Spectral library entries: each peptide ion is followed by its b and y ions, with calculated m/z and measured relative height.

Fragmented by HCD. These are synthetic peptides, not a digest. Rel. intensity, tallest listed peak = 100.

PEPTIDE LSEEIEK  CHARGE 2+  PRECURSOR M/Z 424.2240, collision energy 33
- 147.113 (100) "y1+"
- 201.123 (46) "b2+"
- 276.155 (42) "y2+"
- 389.239 (39) "y3+"
- 647.325 (20) "y5+"
- 734.357 (19) "y6+"
- 518.282 (12) "y4+"
- 330.166 (10) "b3+"

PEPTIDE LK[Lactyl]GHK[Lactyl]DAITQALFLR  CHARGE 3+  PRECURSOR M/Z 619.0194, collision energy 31
- 848.499 (100) "y7+"
- 412.219 (76) "b6++"
- 894.468 (76) "b7+"
- 447.738 (71) "b7++"
- 175.119 (67) "y1+"
- 747.451 (57) "y6+"
- 548.355 (56) "y4+"
- 435.271 (53) "y3+"
- 504.280 (36) "b8++"
- 314.207 (34) "b2+"
- 1007.552 (23) "b8+"
- 823.431 (17) "b6+"
- 508.288 (17) "b4+"
- 554.803 (12) "b9++"
- 574.327 (11) "y10++"
- 288.203 (10) "y2+"
- 961.583 (10) "y8+"
- 654.351 (9) "b11++"
- 274.681 (8) "y4++"
- 708.404 (7) "b5+"
- 354.706 (6) "b5++"
- 771.425 (5) "y13++"
- 1147.647 (4) "y10+"
- 1108.600 (3) "b9+"
- 674.385 (1) "y11++"
- 1236.658 (1) "b10+"

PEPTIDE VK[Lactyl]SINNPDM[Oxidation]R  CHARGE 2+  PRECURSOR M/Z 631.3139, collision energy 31
- 300.192 (100) "b2+"
- 962.436 (94) "y8+"
- 322.154 (44) "y2+"
- 387.224 (37) "b3+"
- 534.234 (36) "y4+"
- 762.320 (35) "y6+"
- 614.351 (29) "b5+"
- 875.404 (29) "y7+"
- 175.119 (23) "y1+"
- 648.277 (18) "y5+"
- 581.780 (14) "y9++"
- 1162.552 (9) "y9+"
- 544.258 (6) "b9++"
- 728.394 (6) "b6+"
- 481.722 (3) "y8++"
- 1087.509 (2) "b9+"
- 500.308 (1) "b4+"
- 437.181 (1) "y3+"

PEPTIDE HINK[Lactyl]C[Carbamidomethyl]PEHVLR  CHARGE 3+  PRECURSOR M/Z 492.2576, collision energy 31
- 175.119 (100) "y1+"
- 524.330 (60) "y4+"
- 750.426 (56) "y6+"
- 251.150 (52) "b2+"
- 387.271 (50) "y3+"
- 283.158 (25) "b4++"
- 262.669 (25) "y4++"
- 565.309 (24) "b4+"
- 288.203 (24) "y2+"
- 725.340 (14) "b5+"
- 365.193 (10) "b3+"
- 653.373 (8) "y5+"
- 375.716 (4) "y6++"
- 910.456 (4) "y7+"
- 951.435 (3) "b7+"

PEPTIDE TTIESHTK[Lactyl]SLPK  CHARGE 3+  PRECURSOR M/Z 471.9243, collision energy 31
- 244.166 (100) "y2+"
- 606.335 (66) "y10++"
- 485.272 (48) "y8++"
- 549.793 (34) "y9++"
- 203.103 (29) "b2+"
- 969.536 (20) "y8+"
- 441.756 (18) "y7++"
- 147.113 (17) "y1+"
- 745.445 (14) "y6+"
- 532.261 (14) "b5+"
- 656.859 (14) "y11++"
- 373.226 (11) "y6++"
- 1098.579 (9) "y9+"
- 357.250 (7) "y3+"
- 882.504 (4) "y7+"
- 634.330 (3) "b11++"
- 669.320 (3) "b6+"
- 444.282 (3) "y4+"
- 322.703 (3) "y5++"
- 970.484 (1) "b8+"

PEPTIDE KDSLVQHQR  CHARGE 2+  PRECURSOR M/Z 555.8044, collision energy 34
- 780.448 (100) "y6+"
- 175.119 (91) "y1+"
- 667.363 (87) "y5+"
- 568.295 (73) "y4+"
- 331.161 (40) "b3+"
- 440.236 (36) "y3+"
- 444.245 (18) "b4+"
- 390.727 (17) "y6++"
- 303.178 (8) "y2+"
- 334.185 (7) "y5++"

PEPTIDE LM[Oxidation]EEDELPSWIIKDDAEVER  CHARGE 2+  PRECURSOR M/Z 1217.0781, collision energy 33
- 1557.791 (100) "y13+"
- 1074.543 (32) "y9+"
- 175.119 (27) "y1+"
- 603.310 (23) "y5+"
- 1187.627 (21) "y10+"
- 961.458 (21) "y8+"
- 718.337 (20) "y6+"
- 833.364 (12) "y7+"
- 261.127 (12) "b2+"
- 1460.738 (11) "y12+"
- 403.230 (9) "y3+"
- 779.399 (8) "y13++"
- 634.239 (7) "b5+"
- 1373.706 (7) "y11+"